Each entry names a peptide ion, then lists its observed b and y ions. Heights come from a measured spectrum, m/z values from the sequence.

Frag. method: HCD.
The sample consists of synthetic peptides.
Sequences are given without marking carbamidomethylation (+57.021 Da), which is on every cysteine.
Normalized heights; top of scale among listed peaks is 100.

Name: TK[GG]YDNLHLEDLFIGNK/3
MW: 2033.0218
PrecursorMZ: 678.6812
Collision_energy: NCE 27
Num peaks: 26
147.113 10 y(1)
261.156 9 y(2)
318.177 12 y(3)
344.193 14 b(2)
431.261 7 y(4)
493.738 18 b(7)^2
507.256 3 b(3)
550.280 9 b(8)^2
578.330 7 y(5)
593.317 19 y(10)^2
614.801 6 b(9)^2
622.283 3 b(4)
672.315 9 b(10)^2
706.880 7 y(12)^2
728.857 12 b(11)^2
764.394 19 y(13)^2
802.391 11 b(12)^2
806.441 10 y(7)
845.925 100 y(14)^2
849.410 10 b(6)
858.933 7 b(13)^2
887.444 5 b(14)^2
935.483 20 y(8)
966.994 10 y(15)^2
1048.567 23 y(9)
1185.626 9 y(10)

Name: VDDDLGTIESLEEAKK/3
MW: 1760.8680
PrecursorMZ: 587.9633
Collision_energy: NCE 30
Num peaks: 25
147.113 23 y(1)
215.103 66 b(2)
275.208 15 y(2)
330.130 10 b(3)
346.245 17 y(3)
402.727 7 y(7)^2
445.157 15 b(4)
467.248 4 y(8)^2
475.287 17 y(4)
523.790 10 y(9)^2
558.241 3 b(5)
574.314 13 y(10)^2
602.825 60 y(11)^2
604.330 29 y(5)
659.367 32 y(12)^2
716.310 4 b(7)
716.880 26 y(13)^2
774.394 69 y(14)^2
804.446 68 y(7)
829.394 3 b(8)
831.907 91 y(15)^2
933.489 100 y(8)
1046.573 43 y(9)
1147.620 16 y(10)
1204.642 54 y(11)

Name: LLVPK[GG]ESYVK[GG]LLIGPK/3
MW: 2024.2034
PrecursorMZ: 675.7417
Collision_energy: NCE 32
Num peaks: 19
147.113 2 y(1)
227.175 53 b(2)
244.166 5 y(2)
301.187 17 y(3)
326.244 3 b(3)
414.271 7 y(4)
441.792 1 y(7)^2
491.326 2 y(8)^2
527.355 5 y(5)
640.439 8 y(6)
801.964 7 y(12)^2
850.491 100 y(13)^2
882.577 8 y(7)
900.025 17 y(14)^2
981.646 4 y(8)
1144.709 2 y(9)
1231.741 6 y(10)
1360.783 7 y(11)
1602.921 1 y(12)

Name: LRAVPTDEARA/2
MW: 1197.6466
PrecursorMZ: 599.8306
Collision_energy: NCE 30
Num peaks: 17
246.156 9 y(2)
270.192 4 b(2)
317.193 100 y(3)
341.230 4 b(3)
380.185 2 y(7)^2
440.298 33 b(4)
441.738 3 b(8)^2
446.236 90 y(4)
555.307 48 b(10)^2
561.263 2 y(5)
638.398 4 b(6)
753.425 83 b(7)
759.363 19 y(7)
858.432 5 y(8)
882.468 54 b(8)
929.469 10 y(9)
953.505 7 b(9)

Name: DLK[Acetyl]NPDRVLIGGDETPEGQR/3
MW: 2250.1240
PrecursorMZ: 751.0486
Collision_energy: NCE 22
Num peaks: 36
175.119 2 y(1)
229.118 2 b(2)
293.651 15 y(5)^2
344.175 2 y(6)^2
360.199 6 y(3)
399.224 26 b(3)
408.696 1 y(7)^2
441.227 5 b(7)^2
490.762 36 b(8)^2
494.720 5 y(9)^2
513.267 11 b(4)
523.231 14 y(10)^2
547.304 65 b(9)^2
579.773 31 y(11)^2
586.294 64 y(5)
603.846 54 b(10)^2
632.356 26 b(11)^2
636.315 8 y(12)^2
660.867 8 b(12)^2
687.342 27 y(6)
718.381 9 b(13)^2
782.902 13 b(14)^2
816.385 17 y(7)
833.426 24 b(15)^2
869.940 66 y(16)^2
881.448 5 b(7)
926.961 70 y(17)^2
931.412 17 y(8)
980.516 26 b(8)
988.433 33 y(9)
1012.014 19 y(18)^2
1045.454 100 y(10)
1093.600 47 b(9)
1158.539 32 y(11)
1206.684 25 b(10)
1263.706 7 b(11)

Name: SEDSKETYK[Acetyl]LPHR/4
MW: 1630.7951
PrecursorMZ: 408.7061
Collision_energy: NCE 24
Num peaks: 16
175.119 5 y(1)
205.119 6 y(3)^2
217.082 7 b(2)
261.661 1 y(4)^2
312.178 2 y(2)
332.109 1 b(3)
346.714 2 y(5)^2
409.231 100 y(3)
428.245 3 y(6)^2
434.238 4 y(10)^3
472.581 14 y(11)^3
478.769 2 y(7)^2
515.595 2 y(12)^3
522.315 6 y(4)
607.338 2 y(9)^2
692.420 3 y(5)

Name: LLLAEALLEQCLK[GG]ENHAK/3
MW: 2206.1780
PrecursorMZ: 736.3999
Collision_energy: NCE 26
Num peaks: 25
218.150 1 y(2)
227.175 53 b(2)
340.259 13 b(3)
411.297 5 b(4)
469.252 3 y(4)
540.339 3 b(5)
557.277 2 y(8)^2
598.294 5 y(5)
611.376 6 b(6)
621.306 2 y(9)^2
685.828 8 y(10)^2
724.460 2 b(7)
742.370 15 y(11)^2
798.912 17 y(12)^2
834.430 26 y(13)^2
840.432 4 y(6)
898.952 38 y(14)^2
934.470 73 y(15)^2
953.516 3 y(7)
991.012 100 y(16)^2
1047.554 10 y(17)^2
1113.547 4 y(8)
1241.606 3 y(9)
1370.648 4 y(10)
1483.732 2 y(11)